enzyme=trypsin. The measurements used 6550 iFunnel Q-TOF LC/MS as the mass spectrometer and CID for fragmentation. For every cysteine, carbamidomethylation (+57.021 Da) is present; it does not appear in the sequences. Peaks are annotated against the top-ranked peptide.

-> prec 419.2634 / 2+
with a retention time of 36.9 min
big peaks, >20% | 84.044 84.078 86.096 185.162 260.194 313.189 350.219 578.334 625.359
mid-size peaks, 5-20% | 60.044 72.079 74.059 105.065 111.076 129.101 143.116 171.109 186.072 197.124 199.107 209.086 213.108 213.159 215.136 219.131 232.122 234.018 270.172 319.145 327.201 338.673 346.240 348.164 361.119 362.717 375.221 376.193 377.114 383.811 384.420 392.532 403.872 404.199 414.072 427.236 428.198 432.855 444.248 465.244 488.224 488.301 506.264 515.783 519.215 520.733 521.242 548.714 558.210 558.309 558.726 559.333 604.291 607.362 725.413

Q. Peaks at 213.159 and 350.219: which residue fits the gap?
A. Subtraction gives 137.060, which matches the residue mass of histidine (H) (137.059).

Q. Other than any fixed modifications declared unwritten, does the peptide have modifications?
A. No modification to report.

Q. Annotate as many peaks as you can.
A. 260.194 y2 +LK | 375.221 y3 +D | 488.301 y4 +I | 625.359 y5 +H | 313.189 y5^2+ | 362.717 y6^2+ +V | 213.159 b2 +IV | 350.219 b3 +H | 578.334 b5 +ID | 129.101 y1-18 | 607.362 y5-18 | 185.162 a2 | 465.244 int(VHID) | 72.079 V immonium | 86.096 L/I immonium

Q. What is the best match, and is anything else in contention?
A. IVHIDLK
Reliability: good, 95%

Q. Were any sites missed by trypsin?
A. None present.

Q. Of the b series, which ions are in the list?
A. b2, b3 and b5.

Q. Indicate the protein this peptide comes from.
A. Pre-mRNA-splicing factor SF2 (L484_006187, W9S4L6, Morus notabilis), residues 33 to 39.